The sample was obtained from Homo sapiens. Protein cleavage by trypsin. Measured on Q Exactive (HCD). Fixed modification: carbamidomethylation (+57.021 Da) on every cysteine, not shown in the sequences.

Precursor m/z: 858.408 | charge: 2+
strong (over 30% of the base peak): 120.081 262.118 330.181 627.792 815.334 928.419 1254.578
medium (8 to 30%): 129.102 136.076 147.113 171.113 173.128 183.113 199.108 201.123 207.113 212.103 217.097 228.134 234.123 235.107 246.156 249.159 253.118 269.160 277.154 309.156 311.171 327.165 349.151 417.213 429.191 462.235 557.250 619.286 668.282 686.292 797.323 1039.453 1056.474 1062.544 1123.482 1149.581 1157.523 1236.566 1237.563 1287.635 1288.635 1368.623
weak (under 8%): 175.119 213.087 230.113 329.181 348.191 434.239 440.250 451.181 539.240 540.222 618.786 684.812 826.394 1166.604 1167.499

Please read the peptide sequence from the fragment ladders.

The precursor, m/z 858.408 with charge state 2+, has neutral mass 1714.801 Da.

y ions: C-terminus first, starting mass water plus a proton (19.018):
y2 269.160: +250.142 = tentatively H + L/I, order unknown
y3 429.191: +160.031 = C(+57.02)
y4 557.250: +128.059 = Q
y5 686.292: +129.042 = E
y6 815.334: +129.042 = E
y7 928.419: +113.085 = L/I
y8 1056.474: +128.055 = Q
y9 1157.523: +101.049 = T
y10 1254.578: +97.055 = P
y11 1368.623: +114.045 = N
From the final y ion to the whole peptide (MH+): 347.19 = a gap that this step does not resolve

b series | from N-terminus | start H+ (1.007):
b2 201.123: +200.116 = tentatively L/I + S, or T + V, order unknown
b3 348.191: +147.068 = F
b4 462.235: +114.044 = N

That gives <200.116>FNPTQLEEQC<250.142>; these steps do not settle the rest. I and L are not distinguished.

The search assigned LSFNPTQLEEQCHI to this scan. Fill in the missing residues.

LS weighs 200.116, for the gap of 200.116.
HI weighs 250.143, for the gap of 250.142.
Its calculated mass is 1714.798 Da, and the precursor gives 1714.801.

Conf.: 99%
Peaks accounted for:
ion	m/z
y2	269.160
y3	429.191
y4	557.250
y5	686.292
y6	815.334
y7	928.419
y8	1056.474
y9	1157.523
y10	1254.578
y10^2	627.792
y11	1368.623
y11^2	684.812
b2	201.123
b3	348.191
b4	462.235
y4-H2O	539.240
y4-NH3	540.222
y5-H2O	668.282
y6-H2O	797.323
y8-NH3	1039.453
y10-H2O	1236.566
y10-H2O^2	618.786
b2-H2O	183.113
b3-H2O	330.181
a2	173.128
a4	434.239
internal PT-CO	171.113
internal PT	199.108
internal SF-CO	207.113
internal NP	212.103
internal SF-H2O	217.097
internal TQ	230.113
internal FN-CO	234.123
internal SF	235.107
internal FN	262.118
internal PTQ-H2O	309.156
internal PTQ	327.165
internal SFN	349.151
internal PTQL	440.250
Imm-F	120.081
y10-H2O^2 M+1	619.286
y10-H2O M+1	1237.563